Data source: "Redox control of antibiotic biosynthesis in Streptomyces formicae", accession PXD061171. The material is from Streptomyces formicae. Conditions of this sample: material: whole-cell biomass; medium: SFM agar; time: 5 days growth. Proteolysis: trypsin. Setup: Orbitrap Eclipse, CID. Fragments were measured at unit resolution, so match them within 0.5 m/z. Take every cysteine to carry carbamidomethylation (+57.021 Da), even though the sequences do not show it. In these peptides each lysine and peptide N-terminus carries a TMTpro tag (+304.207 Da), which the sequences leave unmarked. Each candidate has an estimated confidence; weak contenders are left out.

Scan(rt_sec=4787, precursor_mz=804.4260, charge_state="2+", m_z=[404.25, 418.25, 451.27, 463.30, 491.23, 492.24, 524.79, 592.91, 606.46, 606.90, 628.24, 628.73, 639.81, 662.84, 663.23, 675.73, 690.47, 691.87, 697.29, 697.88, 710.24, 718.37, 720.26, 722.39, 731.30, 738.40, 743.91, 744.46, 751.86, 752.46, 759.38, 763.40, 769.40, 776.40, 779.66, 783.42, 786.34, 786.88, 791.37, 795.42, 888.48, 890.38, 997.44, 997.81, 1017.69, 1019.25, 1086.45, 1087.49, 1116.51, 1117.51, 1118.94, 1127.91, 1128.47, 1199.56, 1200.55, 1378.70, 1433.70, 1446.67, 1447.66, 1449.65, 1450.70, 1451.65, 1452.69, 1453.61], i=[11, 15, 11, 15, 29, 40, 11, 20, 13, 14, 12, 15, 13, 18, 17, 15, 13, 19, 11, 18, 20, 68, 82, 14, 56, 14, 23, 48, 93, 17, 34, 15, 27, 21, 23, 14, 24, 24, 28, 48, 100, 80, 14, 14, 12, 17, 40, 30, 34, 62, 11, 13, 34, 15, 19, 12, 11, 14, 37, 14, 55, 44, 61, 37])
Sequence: WGGDAVPEGFIR (prob. 0.99)
Mods: only the fixed ones | Chemical formula: C68[13C]7H111N17[15N]2O20 | Theoretical neutral mass: 1606.8428 Da | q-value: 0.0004 | Observed mass: 1606.837 Da
Marked peaks: 888.48 (y8), 720.26 (b4), 890.38 (b6), 718.37 (y6), 1117.51 (y11), 795.42 (p-H2O++), 492.24 (y4), 1116.51 (b8), 491.23 (b1), 791.37 (b5), 763.40 (a5), 463.30 (a1), 418.25 (y3-NH3), 1433.70 (b11)